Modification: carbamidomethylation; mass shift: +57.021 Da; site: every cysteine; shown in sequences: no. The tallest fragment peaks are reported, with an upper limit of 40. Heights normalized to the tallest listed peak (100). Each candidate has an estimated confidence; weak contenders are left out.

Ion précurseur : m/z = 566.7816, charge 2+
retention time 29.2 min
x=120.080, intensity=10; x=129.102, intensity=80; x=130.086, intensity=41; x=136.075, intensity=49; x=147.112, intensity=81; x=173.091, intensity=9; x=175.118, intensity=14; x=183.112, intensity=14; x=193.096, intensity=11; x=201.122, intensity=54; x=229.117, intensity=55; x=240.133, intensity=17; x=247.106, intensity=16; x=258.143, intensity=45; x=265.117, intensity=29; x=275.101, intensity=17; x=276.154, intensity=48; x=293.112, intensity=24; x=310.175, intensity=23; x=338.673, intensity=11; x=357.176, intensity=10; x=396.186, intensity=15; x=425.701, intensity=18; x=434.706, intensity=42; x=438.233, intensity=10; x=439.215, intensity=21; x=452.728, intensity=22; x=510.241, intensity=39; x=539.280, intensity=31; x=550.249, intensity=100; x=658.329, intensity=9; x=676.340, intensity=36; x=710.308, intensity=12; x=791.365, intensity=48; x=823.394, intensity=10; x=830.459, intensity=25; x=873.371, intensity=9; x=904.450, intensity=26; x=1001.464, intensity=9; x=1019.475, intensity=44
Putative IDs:
#1 IDIDHTQYK (prob. 0.99)
Formula: C50H77N13O17
Calculated monoisotopic mass: 1131.5560 Da
Mass error: -6.5 ppm
Matched intensity: 60%
Measured neutral mass: 1131.549 Da
Cleavage: one end was not made by the enzyme
What each peak is: y_1 +K 147.112; y_2 +Y 310.175; y_3 +Q 438.233; y_4 +T 539.280; y_5 +H 676.340; y_5++ 338.673; y_6 +D 791.365; y_6++ 396.186; y_7 +I 904.450; y_7++ 452.728; y_8 +D 1019.475; y_8++ 510.241; b_2 +ID 229.117; b_7 823.394; y_1-H2O 129.102; y_1-NH3 130.086; y_5-H2O 658.329; y_8-H2O 1001.464; b_4-H2O 439.215; a_2 201.122; Imm-Y 136.075

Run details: The biological source of the sample is Mus musculus. Recorded for this sample: strain: C57BL/6J; material: quadriceps muscle; extract: multiplexed kinase inhibitor bead enrichment. Protein cleavage by trypsin. Instrument = Q Exactive HF; fragmentation = HCD.